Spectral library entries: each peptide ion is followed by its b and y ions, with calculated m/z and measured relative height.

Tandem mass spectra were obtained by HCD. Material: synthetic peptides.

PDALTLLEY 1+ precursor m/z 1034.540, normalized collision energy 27
  213.087, int 13 (b(2))
  284.124, int 57 (b(3))
  397.208, int 52 (b(4))
  498.256, int 64 (b(5))
  611.340, int 100 (b(6))
  638.340, int 8 (y(5))
  724.424, int 58 (b(7))
  853.467, int 45 (b(8))

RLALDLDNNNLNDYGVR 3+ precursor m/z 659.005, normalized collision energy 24
  175.119, int 13 (y(1))
  270.192, int 2 (b(2))
  274.187, int 3 (y(2))
  331.209, int 23 (y(3))
  341.230, int 7 (b(3))
  341.716, int 2 (b(6)(2+))
  362.175, int 2 (y(6)(2+))
  399.229, int 3 (b(7)(2+))
  418.717, int 5 (y(7)(2+))
  454.314, int 15 (b(4))
  456.251, int 3 (b(8)(2+))
  475.738, int 2 (y(8)(2+))
  494.272, int 24 (y(4))
  513.272, int 20 (b(9)(2+))
  532.760, int 3 (y(9)(2+))
  569.341, int 34 (b(5))
  570.294, int 36 (b(10)(2+))
  589.781, int 4 (y(10)(2+))
  609.299, int 31 (y(5))
  626.836, int 29 (b(11)(2+))
  682.425, int 24 (b(6))
  683.857, int 2 (b(12)(2+))
  723.342, int 100 (y(6))
  741.371, int 4 (b(13)(2+))
  797.452, int 27 (b(7))
  836.426, int 34 (y(7))
  911.495, int 17 (b(8))
  950.469, int 16 (y(8))
  1025.537, int 10 (b(9))
  1064.512, int 4 (y(9))
  1139.580, int 14 (b(10))
  1178.555, int 2 (y(10))
  1252.664, int 1 (b(11))

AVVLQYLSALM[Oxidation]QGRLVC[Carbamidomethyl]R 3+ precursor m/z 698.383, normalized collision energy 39
  171.113, int 100 (b(2))
  175.119, int 31 (y(1))
  270.181, int 64 (b(3))
  335.150, int 8 (y(2))
  380.716, int 1 (y(6)(2+))
  383.265, int 6 (b(4))
  434.218, int 5 (y(3))
  444.745, int 6 (y(7)(2+))
  518.263, int 2 (y(8)(2+))
  547.302, int 9 (y(4))
  574.805, int 2 (y(9)(2+))
  610.324, int 4 (y(10)(2+))
  653.840, int 19 (y(11)(2+))
  710.382, int 12 (y(12)(2+))
  760.425, int 71 (y(6))
  791.913, int 17 (y(13)(2+))
  855.943, int 10 (y(14)(2+))
  888.483, int 3 (y(7))
  912.485, int 6 (y(15)(2+))
  962.019, int 2 (y(16)(2+))
  1035.519, int 2 (y(8))

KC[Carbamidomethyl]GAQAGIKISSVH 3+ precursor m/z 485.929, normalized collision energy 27
  156.077, int 100 (y(1))
  335.698, int 15 (y(6)(2+))
  429.209, int 15 (y(4))
  542.293, int 23 (y(5))
  584.328, int 46 (y(12)(2+))
  650.856, int 23 (b(13)(2+))
  664.343, int 100 (y(13)(2+))
  670.388, int 15 (y(6))
  673.309, int 15 (b(7))
  786.393, int 23 (b(8))

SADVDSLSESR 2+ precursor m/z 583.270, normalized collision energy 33
  159.076, int 36 (b(2))
  175.119, int 5 (y(1))
  262.151, int 19 (y(2))
  274.103, int 90 (b(3))
  373.172, int 5 (b(4))
  391.194, int 6 (y(3))
  478.226, int 31 (y(4))
  488.199, int 2 (b(5))
  591.310, int 16 (y(5))
  678.342, int 53 (y(6))
  775.347, int 8 (b(8))
  793.369, int 100 (y(7))
  892.437, int 25 (y(8))
  1007.464, int 36 (y(9))

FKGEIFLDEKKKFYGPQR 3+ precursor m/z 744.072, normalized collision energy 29
  175.119, int 5 (y(1))
  276.171, int 16 (b(2))
  333.192, int 2 (b(3))
  400.230, int 2 (y(3))
  448.243, int 3 (y(7)(2+))
  457.252, int 9 (y(4))
  462.235, int 4 (b(4))
  512.290, int 5 (y(8)(2+))
  575.319, int 3 (b(5))
  576.338, int 7 (y(9)(2+))
  620.315, int 11 (y(5))
  640.859, int 10 (y(10)(2+))
  668.369, int 2 (b(11)(2+))
  698.373, int 5 (y(11)(2+))
  722.387, int 2 (b(6))
  732.417, int 5 (b(12)(2+))
  754.915, int 8 (y(12)(2+))
  767.383, int 19 (y(6))
  805.951, int 1 (b(13)(2+))
  828.449, int 22 (y(13)(2+))
  835.471, int 1 (b(7))
  884.991, int 17 (y(14)(2+))
  887.482, int 1 (b(14)(2+))
  895.478, int 18 (y(7))
  949.512, int 7 (y(15)(2+))
  950.498, int 4 (b(8))
  978.023, int 100 (y(16)(2+))
  1023.573, int 9 (y(8))
  1042.070, int 4 (y(17)(2+))
  1079.541, int 1 (b(9))
  1151.668, int 3 (y(9))
  1280.711, int 2 (y(10))
  1335.731, int 2 (b(11))
  1395.738, int 4 (y(11))
  1508.822, int 2 (y(12))

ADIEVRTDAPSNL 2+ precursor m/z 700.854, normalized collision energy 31
  132.102, int 4 (y(1))
  187.071, int 8 (b(2))
  246.145, int 23 (y(2))
  300.155, int 10 (b(3))
  333.177, int 5 (y(3))
  429.198, int 12 (b(4))
  430.230, int 53 (y(4))
  450.725, int 3 (b(8)(2+))
  486.243, int 4 (b(9)(2+))
  501.267, int 5 (y(5))
  528.266, int 2 (b(5))
  534.770, int 5 (b(10)(2+))
  578.286, int 1 (b(11)(2+))
  684.367, int 8 (b(6))
  785.415, int 14 (b(7))
  873.442, int 14 (y(8))
  900.442, int 48 (b(8))
  971.479, int 100 (b(9))
  1101.553, int 13 (y(10))
  1155.564, int 19 (b(11))
  1214.638, int 3 (y(11))
  1269.607, int 8 (b(12))

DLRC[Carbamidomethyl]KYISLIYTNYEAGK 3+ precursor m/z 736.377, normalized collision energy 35
  147.113, int 28 (y(1))
  204.134, int 47 (y(2))
  229.118, int 12 (b(2))
  275.171, int 76 (y(3))
  337.176, int 8 (b(5)(2+))
  385.219, int 17 (b(3))
  404.214, int 41 (y(4))
  418.708, int 60 (b(6)(2+))
  473.219, int 2 (y(8)(2+))
  475.250, int 40 (b(7)(2+))
  518.766, int 26 (b(8)(2+))
  545.250, int 9 (b(4))
  567.277, int 39 (y(5))
  575.308, int 40 (b(9)(2+))
  631.850, int 8 (b(10)(2+))
  673.345, int 46 (b(5))
  681.320, int 42 (y(6))
  782.368, int 75 (y(7))
  820.927, int 4 (b(13)(2+))
  836.408, int 35 (b(6))
  945.431, int 100 (y(8))
  949.492, int 23 (b(7))
  1036.524, int 14 (b(8))
  1058.515, int 37 (y(9))
  1149.609, int 15 (b(9))
  1171.599, int 7 (y(10))
  1258.631, int 10 (y(11))
  1262.693, int 5 (b(10))

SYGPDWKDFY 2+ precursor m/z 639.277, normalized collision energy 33
  182.081, int 100 (y(1))
  251.103, int 40 (b(2))
  308.124, int 23 (b(3))
  329.150, int 16 (y(2))
  485.719, int 56 (y(7)(2+))
  514.230, int 18 (y(8)(2+))
  548.740, int 15 (b(9)(2+))
  572.271, int 37 (y(4))
  758.351, int 32 (y(5))
  873.378, int 20 (y(6))
  949.405, int 14 (b(8))
  970.430, int 17 (y(7))
  1027.452, int 54 (y(8))
  1096.473, int 9 (b(9))